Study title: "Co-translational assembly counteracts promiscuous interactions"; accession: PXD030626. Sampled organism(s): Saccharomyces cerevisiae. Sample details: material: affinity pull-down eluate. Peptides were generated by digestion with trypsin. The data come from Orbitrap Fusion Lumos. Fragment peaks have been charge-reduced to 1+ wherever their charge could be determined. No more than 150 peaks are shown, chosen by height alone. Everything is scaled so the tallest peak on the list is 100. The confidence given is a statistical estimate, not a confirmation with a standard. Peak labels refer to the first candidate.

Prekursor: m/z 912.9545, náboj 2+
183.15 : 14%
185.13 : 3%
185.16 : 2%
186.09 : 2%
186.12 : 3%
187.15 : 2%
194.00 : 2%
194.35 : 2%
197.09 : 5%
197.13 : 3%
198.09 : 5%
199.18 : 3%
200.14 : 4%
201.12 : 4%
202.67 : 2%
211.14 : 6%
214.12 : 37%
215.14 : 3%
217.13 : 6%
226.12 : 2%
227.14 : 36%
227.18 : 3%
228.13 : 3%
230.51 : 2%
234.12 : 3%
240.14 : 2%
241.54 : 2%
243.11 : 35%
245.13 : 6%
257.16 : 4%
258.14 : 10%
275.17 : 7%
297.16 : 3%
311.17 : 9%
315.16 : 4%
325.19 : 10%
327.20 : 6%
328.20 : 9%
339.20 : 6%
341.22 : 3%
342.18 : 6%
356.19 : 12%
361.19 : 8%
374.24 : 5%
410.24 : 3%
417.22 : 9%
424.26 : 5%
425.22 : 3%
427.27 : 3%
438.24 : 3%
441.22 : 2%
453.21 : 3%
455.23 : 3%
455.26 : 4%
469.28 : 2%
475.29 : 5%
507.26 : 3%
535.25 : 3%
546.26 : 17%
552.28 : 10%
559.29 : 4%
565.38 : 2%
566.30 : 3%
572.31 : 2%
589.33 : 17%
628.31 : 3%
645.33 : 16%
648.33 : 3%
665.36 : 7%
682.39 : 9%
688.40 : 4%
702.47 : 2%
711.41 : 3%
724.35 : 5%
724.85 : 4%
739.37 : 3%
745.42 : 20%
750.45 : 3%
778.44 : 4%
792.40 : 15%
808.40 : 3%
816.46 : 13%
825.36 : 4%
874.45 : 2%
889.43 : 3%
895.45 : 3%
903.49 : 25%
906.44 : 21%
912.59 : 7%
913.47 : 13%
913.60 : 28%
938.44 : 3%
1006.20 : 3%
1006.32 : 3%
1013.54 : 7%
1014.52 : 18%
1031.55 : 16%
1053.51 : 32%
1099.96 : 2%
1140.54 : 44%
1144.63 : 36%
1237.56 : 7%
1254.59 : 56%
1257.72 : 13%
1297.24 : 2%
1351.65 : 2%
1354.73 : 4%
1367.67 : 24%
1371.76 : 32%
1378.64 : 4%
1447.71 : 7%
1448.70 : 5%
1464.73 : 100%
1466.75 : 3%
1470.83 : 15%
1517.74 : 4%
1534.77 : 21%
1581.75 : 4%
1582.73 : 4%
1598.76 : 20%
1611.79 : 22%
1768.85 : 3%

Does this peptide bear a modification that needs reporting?
None.

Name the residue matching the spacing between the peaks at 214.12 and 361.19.
That is a gap of 147.07, so it matches phenylalanine (F) (residue mass 147.07).

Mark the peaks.
y3	417.22
y4	546.26
y5	645.33
y6	792.40
y7	906.44
y8	1053.51
y9	1140.54
y10	1254.59
y11	1367.67
y12	1464.73
y13	1611.79
b2	214.12
b3	361.19
y5-NH3	628.31
y10-NH3	1237.56
y12-NH3++	724.35
b2-NH3	197.09
b4-NH3	441.22
a2	186.12
internal PL-CO	183.15
internal LN-CO	200.14
internal PL	211.14
internal FP-CO	217.13
internal LN	228.13
internal NQ	243.11
internal FP	245.13
internal LNS-H2O	297.16
internal LNS	315.16
internal PLN	325.19
internal PLNSF	559.29
y12-NH3++ M+1	724.85

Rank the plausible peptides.
1. VNFPLNSFNFVENQR 99%